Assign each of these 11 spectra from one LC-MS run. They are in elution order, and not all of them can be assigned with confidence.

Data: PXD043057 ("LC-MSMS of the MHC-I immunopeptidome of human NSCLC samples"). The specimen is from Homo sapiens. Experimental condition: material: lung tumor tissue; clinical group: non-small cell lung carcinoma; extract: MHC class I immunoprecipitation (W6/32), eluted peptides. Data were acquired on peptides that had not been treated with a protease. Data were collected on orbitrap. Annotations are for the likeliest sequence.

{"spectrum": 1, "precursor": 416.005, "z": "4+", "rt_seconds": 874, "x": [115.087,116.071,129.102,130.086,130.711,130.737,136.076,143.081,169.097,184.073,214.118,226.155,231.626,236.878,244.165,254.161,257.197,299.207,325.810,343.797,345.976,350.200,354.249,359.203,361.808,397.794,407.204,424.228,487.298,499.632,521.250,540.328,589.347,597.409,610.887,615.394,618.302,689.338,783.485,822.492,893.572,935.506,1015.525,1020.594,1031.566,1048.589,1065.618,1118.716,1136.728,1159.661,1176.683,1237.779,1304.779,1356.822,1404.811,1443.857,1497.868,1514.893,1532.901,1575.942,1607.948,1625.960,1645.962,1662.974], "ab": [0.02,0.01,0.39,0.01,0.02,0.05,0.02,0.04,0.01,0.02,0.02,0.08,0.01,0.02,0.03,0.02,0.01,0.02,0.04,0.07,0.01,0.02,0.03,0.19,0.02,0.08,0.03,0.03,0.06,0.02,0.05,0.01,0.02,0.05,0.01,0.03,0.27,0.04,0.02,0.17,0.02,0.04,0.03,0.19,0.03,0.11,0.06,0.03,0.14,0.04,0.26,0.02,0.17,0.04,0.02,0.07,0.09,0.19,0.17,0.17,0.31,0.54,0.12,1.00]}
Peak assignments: 129.102 is y1-H2O; 1514.893 is b13; 1532.901 is y13; 1136.728 is y9; 1497.868 is b13-NH3; 226.155 is y2-H2O; 1443.857 is y12-H2O; 597.409 is y5; 1356.822 is y11-H2O; 244.165 is y2; 354.249 is y3-H2O; 407.204 is b4-NH3; 424.228 is b4; 783.485 is y6; 1237.779 is y10; 299.207 is y5(2+); 130.086 is y1-NH3
Rank 1: KASHTPKKWPKKPK
P(correct): 98%
Chemical formula: C78H129N23O17
Protein: Ribosomal L1 domain-containing protein 1 (RSL1D1, O76021)

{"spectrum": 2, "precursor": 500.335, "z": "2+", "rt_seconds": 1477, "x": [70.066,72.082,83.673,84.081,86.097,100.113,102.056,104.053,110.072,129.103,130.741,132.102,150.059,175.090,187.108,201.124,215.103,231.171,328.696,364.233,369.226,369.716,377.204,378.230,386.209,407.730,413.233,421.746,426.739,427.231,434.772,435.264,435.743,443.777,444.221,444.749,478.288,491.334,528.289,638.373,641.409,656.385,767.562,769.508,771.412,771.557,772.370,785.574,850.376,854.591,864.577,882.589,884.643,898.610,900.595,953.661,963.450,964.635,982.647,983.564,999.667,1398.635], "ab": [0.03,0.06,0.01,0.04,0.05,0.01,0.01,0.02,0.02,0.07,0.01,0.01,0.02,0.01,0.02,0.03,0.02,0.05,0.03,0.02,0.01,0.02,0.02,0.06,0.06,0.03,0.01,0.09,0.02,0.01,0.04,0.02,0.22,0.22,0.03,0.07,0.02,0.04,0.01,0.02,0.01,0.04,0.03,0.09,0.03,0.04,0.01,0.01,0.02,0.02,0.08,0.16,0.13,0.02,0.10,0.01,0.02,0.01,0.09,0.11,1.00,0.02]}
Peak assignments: 999.667 is p; 882.589 is b7; 884.643 is y7; 769.508 is b6; 864.577 is b7-H2O; 72.082 is imm V; 86.097 is imm L/I; 231.171 is y2; 771.557 is y6; 84.081 is imm K-NH3; 491.334 is p-H2O(2+); 201.124 is a2; 854.591 is a7; 641.409 is b5
Rank 1: DLKRKKLV
P(correct): 90%
Chemical formula: C45H86N14O11
Protein: A-kinase anchor protein 13 (AKAP13, Q12802)

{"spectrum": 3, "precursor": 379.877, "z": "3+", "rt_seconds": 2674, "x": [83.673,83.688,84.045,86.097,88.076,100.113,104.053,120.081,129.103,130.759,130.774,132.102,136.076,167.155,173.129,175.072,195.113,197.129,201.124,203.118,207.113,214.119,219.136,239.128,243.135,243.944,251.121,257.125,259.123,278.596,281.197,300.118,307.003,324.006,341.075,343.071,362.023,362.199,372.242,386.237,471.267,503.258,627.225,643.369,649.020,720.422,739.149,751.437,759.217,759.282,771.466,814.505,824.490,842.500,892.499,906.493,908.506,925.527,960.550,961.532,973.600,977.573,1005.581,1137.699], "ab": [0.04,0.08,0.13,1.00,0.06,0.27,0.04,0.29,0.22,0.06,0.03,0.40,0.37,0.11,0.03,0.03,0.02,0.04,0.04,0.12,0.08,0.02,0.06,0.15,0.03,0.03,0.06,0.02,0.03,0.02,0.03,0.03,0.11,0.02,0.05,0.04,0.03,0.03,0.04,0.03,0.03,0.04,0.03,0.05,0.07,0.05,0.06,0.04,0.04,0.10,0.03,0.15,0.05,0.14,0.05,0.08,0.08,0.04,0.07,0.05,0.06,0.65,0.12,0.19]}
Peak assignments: -
Rank 1: not identified

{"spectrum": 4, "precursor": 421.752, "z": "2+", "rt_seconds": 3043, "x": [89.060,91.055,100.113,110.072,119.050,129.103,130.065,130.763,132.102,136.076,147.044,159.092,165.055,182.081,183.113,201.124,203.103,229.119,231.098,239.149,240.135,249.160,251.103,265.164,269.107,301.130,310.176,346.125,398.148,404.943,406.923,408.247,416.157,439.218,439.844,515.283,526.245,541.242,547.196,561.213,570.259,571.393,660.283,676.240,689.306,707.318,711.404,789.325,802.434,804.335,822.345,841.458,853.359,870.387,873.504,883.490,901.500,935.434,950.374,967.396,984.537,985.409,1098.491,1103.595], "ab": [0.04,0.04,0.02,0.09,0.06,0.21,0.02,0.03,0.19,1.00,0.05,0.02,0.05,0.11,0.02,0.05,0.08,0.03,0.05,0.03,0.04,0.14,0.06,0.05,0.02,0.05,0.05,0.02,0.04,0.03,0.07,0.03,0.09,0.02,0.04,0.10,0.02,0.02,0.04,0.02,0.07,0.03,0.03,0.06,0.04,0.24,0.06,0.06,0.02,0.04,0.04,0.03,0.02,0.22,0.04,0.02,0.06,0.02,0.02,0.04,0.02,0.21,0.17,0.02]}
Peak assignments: 132.102 is y1; 515.283 is b5; 711.404 is b7; 240.135 is b2-H2O
Rank 1: KESVAPVL
P(correct): 25%
Probable second peptide in the scan: YLDYHMEKY, charge 3, m/z 421.19; its peaks: 182.081 is y1; 310.176 is y2; 439.218 is y3; 570.259 is y4; 707.318 is y5; 870.387 is y6; 985.409 is y7; 1098.491 is y8

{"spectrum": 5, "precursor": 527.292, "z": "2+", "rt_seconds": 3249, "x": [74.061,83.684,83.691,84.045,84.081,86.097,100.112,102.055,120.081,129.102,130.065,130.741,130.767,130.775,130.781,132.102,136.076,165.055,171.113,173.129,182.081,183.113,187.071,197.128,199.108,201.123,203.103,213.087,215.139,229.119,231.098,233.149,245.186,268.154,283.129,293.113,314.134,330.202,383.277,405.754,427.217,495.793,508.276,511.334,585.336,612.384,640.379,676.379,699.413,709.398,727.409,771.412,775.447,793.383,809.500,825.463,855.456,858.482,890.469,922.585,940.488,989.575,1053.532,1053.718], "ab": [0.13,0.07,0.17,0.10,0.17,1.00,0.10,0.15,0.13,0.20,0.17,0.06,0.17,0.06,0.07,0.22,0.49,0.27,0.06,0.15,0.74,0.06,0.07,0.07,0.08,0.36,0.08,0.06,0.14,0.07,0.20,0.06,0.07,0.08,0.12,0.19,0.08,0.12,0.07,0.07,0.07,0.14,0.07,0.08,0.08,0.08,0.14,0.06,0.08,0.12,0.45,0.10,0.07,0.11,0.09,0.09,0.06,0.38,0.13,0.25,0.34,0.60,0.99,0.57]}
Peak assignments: -
Rank 1: none found

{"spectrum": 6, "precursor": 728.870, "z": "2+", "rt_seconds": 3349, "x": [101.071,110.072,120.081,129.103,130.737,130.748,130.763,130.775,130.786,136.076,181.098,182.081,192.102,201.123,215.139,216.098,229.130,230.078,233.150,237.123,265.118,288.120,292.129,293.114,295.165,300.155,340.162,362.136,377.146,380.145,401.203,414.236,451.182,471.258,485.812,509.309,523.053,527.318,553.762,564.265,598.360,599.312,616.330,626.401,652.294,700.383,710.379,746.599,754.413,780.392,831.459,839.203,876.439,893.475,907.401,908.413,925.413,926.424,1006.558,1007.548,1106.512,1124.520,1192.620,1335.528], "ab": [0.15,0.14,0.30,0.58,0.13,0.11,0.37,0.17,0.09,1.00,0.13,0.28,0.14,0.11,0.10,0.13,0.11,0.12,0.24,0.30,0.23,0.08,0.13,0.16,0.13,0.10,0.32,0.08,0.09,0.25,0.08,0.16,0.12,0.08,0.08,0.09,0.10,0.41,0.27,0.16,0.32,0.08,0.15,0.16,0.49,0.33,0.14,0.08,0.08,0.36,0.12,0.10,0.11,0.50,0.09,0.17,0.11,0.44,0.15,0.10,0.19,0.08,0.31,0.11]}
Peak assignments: 136.076 is imm Y; 893.475 is y8; 652.294 is y6; 780.392 is y7; 1192.620 is y11; 237.123 is a2; 182.081 is y1; 380.145 is b3; 265.118 is b2; 564.265 is b5; 293.114 is y2-NH3; 101.071 is imm Q; 1006.558 is y9; 292.129 is y2-H2O; 451.182 is b4; 876.439 is y8-NH3; 300.155 is internal DAL; 362.136 is b3-H2O; 288.120 is internal TDA; 401.203 is internal TDAL
Rank 1: YTDALLKPSASQY
P(correct): 99%
Chemical formula: C66H101N15O22
Protein: Centrosome-associated protein 350 (CEP350, Q5VT06)

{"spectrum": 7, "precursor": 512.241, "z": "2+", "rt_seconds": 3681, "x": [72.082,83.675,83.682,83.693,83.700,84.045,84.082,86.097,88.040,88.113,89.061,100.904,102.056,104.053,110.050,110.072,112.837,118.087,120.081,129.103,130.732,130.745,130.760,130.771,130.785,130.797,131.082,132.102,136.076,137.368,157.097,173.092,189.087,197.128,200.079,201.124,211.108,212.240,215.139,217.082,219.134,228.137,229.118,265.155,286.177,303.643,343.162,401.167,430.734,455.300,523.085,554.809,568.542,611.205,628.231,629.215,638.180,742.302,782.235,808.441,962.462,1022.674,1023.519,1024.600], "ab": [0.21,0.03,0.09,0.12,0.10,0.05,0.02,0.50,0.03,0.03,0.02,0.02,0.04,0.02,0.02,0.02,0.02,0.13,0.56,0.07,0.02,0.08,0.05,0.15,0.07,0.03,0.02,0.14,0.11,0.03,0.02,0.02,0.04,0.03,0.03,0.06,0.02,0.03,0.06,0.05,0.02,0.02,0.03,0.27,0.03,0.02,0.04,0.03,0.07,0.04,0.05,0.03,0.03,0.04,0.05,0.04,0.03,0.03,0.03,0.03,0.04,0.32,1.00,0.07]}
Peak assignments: -
Rank 1: no peptide assigned

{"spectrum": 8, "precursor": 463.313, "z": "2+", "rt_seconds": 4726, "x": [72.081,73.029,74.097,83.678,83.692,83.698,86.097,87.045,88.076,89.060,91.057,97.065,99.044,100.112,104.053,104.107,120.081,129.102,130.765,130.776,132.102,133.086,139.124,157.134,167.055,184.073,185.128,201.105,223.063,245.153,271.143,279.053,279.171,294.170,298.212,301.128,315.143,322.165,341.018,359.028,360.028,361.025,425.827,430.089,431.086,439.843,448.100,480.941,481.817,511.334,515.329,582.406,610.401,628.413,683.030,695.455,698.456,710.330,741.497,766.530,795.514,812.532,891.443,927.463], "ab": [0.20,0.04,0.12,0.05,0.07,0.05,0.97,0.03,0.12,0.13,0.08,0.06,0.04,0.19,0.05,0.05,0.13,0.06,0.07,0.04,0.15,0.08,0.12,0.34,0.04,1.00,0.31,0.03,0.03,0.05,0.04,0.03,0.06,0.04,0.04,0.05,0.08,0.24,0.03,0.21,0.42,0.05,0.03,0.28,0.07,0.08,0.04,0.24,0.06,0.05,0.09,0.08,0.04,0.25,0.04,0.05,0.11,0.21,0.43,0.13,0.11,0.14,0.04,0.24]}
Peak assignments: 86.097 is imm L/I; 741.497 is y6; 157.134 is a2; 185.128 is b2; 628.413 is y5; 72.081 is imm V; 132.102 is y1; 812.532 is y7; 795.514 is y7-NH3; 515.329 is y4; 511.334 is internal LLRQ; 695.455 is b6; 298.212 is b3
Rank 1: LALLRQVL
P(correct): 98%
Chemical formula: C43H80N12O10
Protein: Tetratricopeptide repeat protein 22 (TTC22, Q5TAA0)

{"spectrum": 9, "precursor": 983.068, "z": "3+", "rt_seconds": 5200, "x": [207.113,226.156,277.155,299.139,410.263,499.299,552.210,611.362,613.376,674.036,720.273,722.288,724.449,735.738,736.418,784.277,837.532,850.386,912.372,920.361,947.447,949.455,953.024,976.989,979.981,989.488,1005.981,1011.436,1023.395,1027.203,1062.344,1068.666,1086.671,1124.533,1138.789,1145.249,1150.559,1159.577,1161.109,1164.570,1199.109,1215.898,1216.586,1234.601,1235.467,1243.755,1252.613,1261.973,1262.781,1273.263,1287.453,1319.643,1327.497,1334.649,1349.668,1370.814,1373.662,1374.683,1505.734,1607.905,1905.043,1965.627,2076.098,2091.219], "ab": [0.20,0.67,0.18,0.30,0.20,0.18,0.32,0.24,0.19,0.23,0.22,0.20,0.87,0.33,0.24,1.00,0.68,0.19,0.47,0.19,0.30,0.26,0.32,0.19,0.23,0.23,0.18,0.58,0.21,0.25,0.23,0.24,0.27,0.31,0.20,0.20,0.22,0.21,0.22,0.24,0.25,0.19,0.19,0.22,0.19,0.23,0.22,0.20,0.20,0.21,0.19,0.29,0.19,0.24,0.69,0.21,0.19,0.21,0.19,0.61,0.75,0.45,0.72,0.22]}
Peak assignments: -
Rank 1: not identified

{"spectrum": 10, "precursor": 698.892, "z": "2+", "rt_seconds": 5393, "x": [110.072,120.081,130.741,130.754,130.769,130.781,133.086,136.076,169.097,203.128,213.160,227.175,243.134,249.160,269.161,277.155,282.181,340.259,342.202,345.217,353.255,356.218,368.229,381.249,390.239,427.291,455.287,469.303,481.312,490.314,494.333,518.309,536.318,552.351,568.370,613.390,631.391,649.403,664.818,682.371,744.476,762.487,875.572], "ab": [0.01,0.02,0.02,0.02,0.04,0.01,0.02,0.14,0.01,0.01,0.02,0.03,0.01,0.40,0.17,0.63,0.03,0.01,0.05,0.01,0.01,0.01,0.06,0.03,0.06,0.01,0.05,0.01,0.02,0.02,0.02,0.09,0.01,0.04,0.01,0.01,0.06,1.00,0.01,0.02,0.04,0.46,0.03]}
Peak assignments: -
Rank 1: unknown

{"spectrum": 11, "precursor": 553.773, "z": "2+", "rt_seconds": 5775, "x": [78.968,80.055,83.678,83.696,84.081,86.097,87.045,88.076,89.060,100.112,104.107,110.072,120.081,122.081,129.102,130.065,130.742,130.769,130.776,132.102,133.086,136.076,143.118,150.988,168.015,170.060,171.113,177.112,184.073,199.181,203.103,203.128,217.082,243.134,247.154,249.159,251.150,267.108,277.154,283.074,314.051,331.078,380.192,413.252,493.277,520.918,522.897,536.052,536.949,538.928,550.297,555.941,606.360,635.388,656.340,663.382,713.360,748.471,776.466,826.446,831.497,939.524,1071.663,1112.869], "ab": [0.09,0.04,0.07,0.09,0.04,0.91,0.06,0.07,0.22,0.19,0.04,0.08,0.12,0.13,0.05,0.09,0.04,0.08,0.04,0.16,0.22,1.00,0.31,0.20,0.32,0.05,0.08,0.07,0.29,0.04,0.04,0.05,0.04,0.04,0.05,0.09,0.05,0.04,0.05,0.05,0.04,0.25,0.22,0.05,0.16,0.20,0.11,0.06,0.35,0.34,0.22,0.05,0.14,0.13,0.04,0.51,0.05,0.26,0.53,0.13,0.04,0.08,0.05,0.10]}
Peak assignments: -
Rank 1: no reliable match